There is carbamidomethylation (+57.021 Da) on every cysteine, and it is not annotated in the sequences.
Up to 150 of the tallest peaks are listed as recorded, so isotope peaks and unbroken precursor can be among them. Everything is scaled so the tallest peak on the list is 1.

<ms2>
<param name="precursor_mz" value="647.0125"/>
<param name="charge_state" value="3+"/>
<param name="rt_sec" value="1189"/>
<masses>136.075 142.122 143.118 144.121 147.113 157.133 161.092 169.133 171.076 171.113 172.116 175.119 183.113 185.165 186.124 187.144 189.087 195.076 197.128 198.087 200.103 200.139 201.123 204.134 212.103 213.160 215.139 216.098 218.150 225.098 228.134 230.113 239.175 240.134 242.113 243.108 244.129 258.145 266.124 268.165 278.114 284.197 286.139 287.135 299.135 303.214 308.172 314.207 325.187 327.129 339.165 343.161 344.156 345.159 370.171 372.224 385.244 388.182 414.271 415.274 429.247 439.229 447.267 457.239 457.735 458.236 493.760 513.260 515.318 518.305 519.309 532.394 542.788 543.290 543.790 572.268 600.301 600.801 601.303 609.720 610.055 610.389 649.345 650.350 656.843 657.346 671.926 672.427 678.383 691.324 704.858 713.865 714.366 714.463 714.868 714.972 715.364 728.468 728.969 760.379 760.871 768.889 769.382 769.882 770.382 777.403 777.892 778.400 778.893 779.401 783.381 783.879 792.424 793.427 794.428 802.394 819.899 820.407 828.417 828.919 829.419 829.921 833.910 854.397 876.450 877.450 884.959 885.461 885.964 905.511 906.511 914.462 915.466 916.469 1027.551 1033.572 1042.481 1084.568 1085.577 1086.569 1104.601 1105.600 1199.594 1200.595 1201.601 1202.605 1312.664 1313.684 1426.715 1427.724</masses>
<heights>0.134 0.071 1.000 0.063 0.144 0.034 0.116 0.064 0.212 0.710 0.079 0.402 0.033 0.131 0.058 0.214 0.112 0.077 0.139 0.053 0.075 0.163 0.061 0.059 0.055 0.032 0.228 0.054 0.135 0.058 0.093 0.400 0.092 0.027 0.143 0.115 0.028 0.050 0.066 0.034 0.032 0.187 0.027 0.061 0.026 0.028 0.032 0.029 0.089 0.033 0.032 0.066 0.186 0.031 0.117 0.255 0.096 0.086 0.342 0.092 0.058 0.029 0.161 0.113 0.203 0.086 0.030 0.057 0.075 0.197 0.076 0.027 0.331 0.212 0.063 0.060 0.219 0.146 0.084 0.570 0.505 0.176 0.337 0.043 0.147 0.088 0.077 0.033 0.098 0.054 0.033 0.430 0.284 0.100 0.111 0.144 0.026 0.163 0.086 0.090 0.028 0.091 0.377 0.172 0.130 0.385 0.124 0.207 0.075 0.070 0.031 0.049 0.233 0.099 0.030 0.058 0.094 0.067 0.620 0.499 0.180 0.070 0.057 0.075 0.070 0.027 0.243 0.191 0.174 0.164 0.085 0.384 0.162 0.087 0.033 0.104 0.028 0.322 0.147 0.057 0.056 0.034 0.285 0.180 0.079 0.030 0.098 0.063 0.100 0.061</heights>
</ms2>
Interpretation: AVITQNIDGLHQMAGSKR
Certainty: confident
Modified residues: none | Bonds covered: 15 of 17 | Source protein: NAD-dependent protein deacetylase (cobB, C7G9A6) | Protein's organism: Roseburia intestinalis | Neutral mass: 1938.016 Da | Order taken from the database: A1-V2, G15-S16
Annotation:
143.118	a2
144.121	a2 13C
171.113	b2
172.116	b2 13C
175.119	y1
185.165	int VI-CO
187.144	int IT-CO
197.128	int IT-H2O
198.087	int AGS-H2O
200.139	int NI-CO
212.103	int TQ-H2O
213.160	int VI
215.139	int IT
216.098	int AGS
228.134	int NI
230.113	int TQ
243.108	int QN
266.124	int HQ
284.197	b3
286.139	int IDG
303.214	y2
308.172	int GLH
314.207	int VIT
343.161	int NID
344.156	int TQN
345.159	int TQN 13C
385.244	b4
447.267	y4
457.239	int ITQN
457.735	y8^2+
458.236	y8^2+ 13C
518.305	y5
519.309	y5 13C
542.788	y10^2+
543.290	y10^2+ 13C
543.790	y10^2+ 13C2
600.301	y11^2+
600.801	y11^2+ 13C
601.303	y11^2+ 13C2
649.345	y6
650.350	y6 13C
656.843	y12^2+
657.346	y12^2+ 13C
704.858	y13-H2O^2+
713.865	y13^2+
714.366	y13^2+ 13C
714.868	y13^2+ 13C2
715.364	y13^2+ 13C3
760.379	y7-NH3
768.889	y14-H2O^2+
769.382	y14-NH3^2+
769.882	y14-NH3^2+ 13C
770.382	y14-NH3^2+ 13C2
777.403	y7
777.892	y14^2+
778.400	y14^2+ 13C
819.899	y15-NH3^2+
820.407	y15-NH3^2+ 13C
828.417	y15^2+
828.919	y15^2+ 13C
829.419	y15^2+ 13C2
829.921	y15^2+ 13C3
876.450	y16-NH3^2+
884.959	y16^2+
885.461	y16^2+ 13C
885.964	y16^2+ 13C2
914.462	y8
915.466	y8 13C
916.469	y8 13C2
1027.551	y9
1084.568	y10
1085.577	y10 13C
1199.594	y11
1200.595	y11 13C
1201.601	y11 13C2
1202.605	y11 13C3
1426.715	y13
1427.724	y13 13C

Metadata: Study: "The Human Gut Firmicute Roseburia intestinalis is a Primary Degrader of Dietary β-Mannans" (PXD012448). Species sampled: Roseburia intestinalis L1-82. Recorded for this sample: strain: L1-82; genome: PRJNA30005; medium: YCFA with 0.5% glucose; time: mid-exponential phase. The peptides result from digestion with trypsin. Instrument: Q Exactive, HCD.